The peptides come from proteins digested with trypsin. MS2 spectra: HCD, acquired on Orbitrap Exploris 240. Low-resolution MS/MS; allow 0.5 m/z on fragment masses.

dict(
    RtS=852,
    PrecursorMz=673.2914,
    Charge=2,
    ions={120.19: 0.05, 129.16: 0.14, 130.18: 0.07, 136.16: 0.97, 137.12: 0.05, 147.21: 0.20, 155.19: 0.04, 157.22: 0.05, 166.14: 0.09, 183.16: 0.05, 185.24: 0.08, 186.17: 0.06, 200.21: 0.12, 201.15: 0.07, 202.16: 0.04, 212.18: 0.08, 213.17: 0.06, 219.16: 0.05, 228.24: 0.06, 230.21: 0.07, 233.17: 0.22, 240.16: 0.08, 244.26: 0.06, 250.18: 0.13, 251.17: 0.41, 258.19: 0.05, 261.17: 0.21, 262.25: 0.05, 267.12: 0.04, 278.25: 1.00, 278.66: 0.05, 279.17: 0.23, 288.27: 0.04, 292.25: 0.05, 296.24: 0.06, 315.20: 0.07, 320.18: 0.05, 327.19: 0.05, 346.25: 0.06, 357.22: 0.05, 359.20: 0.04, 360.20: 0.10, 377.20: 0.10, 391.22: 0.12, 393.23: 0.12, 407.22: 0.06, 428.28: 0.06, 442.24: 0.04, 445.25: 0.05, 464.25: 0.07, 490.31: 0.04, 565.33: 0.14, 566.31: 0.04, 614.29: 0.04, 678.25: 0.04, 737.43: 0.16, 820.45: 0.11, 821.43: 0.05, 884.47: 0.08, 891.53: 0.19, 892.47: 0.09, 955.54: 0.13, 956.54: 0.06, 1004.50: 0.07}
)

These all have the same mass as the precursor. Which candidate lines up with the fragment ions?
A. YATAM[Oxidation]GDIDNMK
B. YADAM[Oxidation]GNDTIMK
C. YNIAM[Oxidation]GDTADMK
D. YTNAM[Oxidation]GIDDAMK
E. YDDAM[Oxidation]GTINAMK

Result: C, YNIAM[Oxidation]GDTADMK. The b and y ion matches total 3 for A, 4 for B, 10 for C, 4 for D and 3 for E.

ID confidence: high
Lower-ranked matches: YNIAM[Oxidation]GDTAMDK: very low
Annotated peaks (first sequence): y(2) or b(2) = 278.25, b(2)-NH3 or y(2)-NH3 = 261.17, y(1) = 147.21, y(7) = 737.43, y(1)-H2O = 129.16, y(5) = 565.33, a(2) = 250.18, y(9) = 955.54, b(3) = 391.22, y(3) = 393.23, y(7)-H2O++ = 360.20, y(8) = 884.47, y(4) = 464.25, y(9) isotope = 956.54, b(4)-NH3 = 445.25, y(5) isotope = 566.31